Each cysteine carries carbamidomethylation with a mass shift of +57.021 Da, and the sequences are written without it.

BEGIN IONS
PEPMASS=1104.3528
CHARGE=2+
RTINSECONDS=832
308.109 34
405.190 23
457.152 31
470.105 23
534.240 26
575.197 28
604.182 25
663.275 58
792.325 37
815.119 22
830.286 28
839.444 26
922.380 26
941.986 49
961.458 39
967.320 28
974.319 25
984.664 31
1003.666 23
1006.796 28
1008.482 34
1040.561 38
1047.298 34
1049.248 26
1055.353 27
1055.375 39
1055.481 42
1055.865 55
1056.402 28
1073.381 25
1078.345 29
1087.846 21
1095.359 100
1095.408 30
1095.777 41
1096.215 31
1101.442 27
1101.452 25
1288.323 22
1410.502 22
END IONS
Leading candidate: S[Phospho]EEEEDEDDEEEEEEEK
Certainty: probable, 90%
Close rivals: nothing close
Modified residues: phosphorylation on S1; Monoisotopic mass: 2206.6958 Da; Precursor mass error: -2.2 ppm; Intensity explained: 22%; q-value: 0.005; Organism: Homo sapiens; Precursor neutral mass: 2206.691 Da; Order not shown by the fragments: S1-E11, E14-K17
Annotation: b4-98 = 457.152 | y4 = 534.240 | y5 = 663.275 | y6 = 792.325 | precursor-98^2 = 1055.375 | precursor-18^2 = 1095.359

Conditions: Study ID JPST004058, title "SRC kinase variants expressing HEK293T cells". The analysed material came from Homo sapiens. Recorded for this sample: strain: HEK293T; material: cell lysate; extract: TiO2 phosphopeptide enrichment. Digested with trypsin.